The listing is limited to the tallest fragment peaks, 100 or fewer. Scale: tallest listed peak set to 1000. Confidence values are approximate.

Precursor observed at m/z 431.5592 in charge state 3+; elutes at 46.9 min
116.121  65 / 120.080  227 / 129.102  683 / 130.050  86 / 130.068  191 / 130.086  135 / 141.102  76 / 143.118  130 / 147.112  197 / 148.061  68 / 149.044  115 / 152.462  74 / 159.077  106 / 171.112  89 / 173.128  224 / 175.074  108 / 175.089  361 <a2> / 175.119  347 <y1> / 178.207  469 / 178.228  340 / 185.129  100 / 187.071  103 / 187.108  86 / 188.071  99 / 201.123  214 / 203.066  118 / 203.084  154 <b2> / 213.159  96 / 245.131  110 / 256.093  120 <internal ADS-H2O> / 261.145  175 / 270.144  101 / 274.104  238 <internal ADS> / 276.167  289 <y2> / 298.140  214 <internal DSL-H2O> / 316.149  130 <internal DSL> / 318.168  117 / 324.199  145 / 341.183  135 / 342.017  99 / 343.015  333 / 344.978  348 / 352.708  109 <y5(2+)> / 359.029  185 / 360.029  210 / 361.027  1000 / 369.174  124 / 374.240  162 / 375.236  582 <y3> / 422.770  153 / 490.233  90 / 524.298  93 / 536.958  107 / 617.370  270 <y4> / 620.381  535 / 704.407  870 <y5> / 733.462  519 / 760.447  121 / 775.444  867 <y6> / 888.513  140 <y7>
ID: MADSLASK[+114.0429]VTR - confident, 99%
Mods: a diglycine remnant of ubiquitin on K8; Molecular formula: C52H93N17O19S; Error: +0.3 ppm; Intensity explained: 34%; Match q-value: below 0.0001; From protein: BET1-like protein (BET1L, Q9NYM9); Protein positions: 24-34; Protein's organism: Homo sapiens; Residues the ladder does not order: M1-A2, D3-S4

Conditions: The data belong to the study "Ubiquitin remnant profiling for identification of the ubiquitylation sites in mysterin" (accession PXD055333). The origin of the sample is Homo sapiens. Experimental condition: strain: HEK293T; material: cells; genotype: mysterin wild type overexpression; extract: K-ε-GG ubiquitin remnant peptide enrichment. Proteolysis was carried out with trypsin. MS/MS on Orbitrap Fusion Lumos, fragmentation by HCD.